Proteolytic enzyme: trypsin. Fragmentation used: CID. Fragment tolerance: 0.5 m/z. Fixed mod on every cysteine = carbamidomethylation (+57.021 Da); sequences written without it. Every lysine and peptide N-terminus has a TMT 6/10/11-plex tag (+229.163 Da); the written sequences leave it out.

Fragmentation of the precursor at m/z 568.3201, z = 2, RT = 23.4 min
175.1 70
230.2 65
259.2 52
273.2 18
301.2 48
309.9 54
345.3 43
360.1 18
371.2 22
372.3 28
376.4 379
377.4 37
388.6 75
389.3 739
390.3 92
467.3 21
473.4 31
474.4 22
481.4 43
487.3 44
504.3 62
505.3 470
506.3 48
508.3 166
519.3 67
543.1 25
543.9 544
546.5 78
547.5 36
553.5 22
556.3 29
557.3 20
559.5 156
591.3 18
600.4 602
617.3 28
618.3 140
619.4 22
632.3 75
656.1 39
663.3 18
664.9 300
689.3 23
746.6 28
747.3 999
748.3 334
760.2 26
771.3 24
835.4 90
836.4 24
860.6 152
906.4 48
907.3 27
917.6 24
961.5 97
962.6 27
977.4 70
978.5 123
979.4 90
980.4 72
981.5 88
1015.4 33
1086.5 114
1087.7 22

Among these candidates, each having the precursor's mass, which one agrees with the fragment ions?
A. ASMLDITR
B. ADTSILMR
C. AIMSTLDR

A, namely ASMLDITR. Matched b and y ions: 12 for A, 6 for B and 7 for C.

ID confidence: 99%
Fragment annotation: y1 175.1; y2-NH3 259.2; a1 273.2; b1 301.2; a2 360.1; y3-NH3 372.3; y3 389.3; y3 iso1 390.3; y4-NH3 487.3; y4 504.3; b3 519.3; precursor-H2O++ 559.5; y5 617.3; b4 632.3; b5 747.3; y7 835.4; y7 iso1 836.4; b6 860.6; b7 961.5; b7 iso1 962.6